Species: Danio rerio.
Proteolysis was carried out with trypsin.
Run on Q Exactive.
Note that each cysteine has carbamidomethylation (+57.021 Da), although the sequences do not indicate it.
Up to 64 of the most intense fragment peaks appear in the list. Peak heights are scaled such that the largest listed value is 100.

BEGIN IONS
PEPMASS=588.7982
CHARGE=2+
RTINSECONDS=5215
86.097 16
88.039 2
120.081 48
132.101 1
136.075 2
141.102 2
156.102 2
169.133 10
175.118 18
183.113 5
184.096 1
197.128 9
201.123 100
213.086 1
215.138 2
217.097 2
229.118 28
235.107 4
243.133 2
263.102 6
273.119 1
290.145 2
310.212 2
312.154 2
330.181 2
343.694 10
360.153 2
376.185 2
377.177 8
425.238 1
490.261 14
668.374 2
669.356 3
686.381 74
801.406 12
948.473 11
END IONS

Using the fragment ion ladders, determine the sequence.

The precursor's neutral mass is 1175.582 Da, given m/z 588.7982 and charge 2+.

y-ion series, C-terminus onward, starting at 19.018 (water plus a proton):
y1 175.118: +156.100 = R
y2 290.145: +115.027 = D
y3 377.177: +87.032 = S
y4 490.261: +113.084 = L/I
y6 686.381: +196.120 = perhaps P + V (order unknown)
y7 801.406: +115.025 = D
y8 948.473: +147.067 = F
Step from the final y ion to the whole peptide (MH+): 228.12 = perhaps D + L/I, or E + V (order unknown)

Start at 1.007 (a proton) and follow the b series from the N-terminus:
b2 229.118: +228.111 = perhaps D + L/I, or E + V, or M + P (order unknown)
b3 376.185: +147.067 = F

So far the sequence reads <228.111>FD<196.120>LSDR, with masses in place of the unread parts. Mass does not tell L from I, so L stands for either.

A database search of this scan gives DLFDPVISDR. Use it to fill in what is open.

DL accounts for the 228.111 gap (calc. 228.111).
PV accounts for the 196.120 gap (calc. 196.121).
Total: 1175.582 Da calculated, 1175.582 Da from the precursor.

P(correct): 0.99
Peak assignments: a2 (201.12); y6 (686.38); immonium F (120.08); b2 (229.12); y1 (175.12); immonium L/I (86.10); y4 (490.26); y7 (801.41); y8 (948.47); internal-PV-28 (169.13); y6(2+) (343.69); internal-PV (197.13); y3 (377.18); internal-FD (263.10); internal-FD-28 (235.11); y6-17 (669.36); internal-DPV (312.15); a1 (88.04); b3 (376.19); internal-PVI (310.21); y3-17 (360.15); y2 (290.15); y6-18 (668.37); internal-DPVI (425.24); internal-DP (213.09); y2-17 (273.12)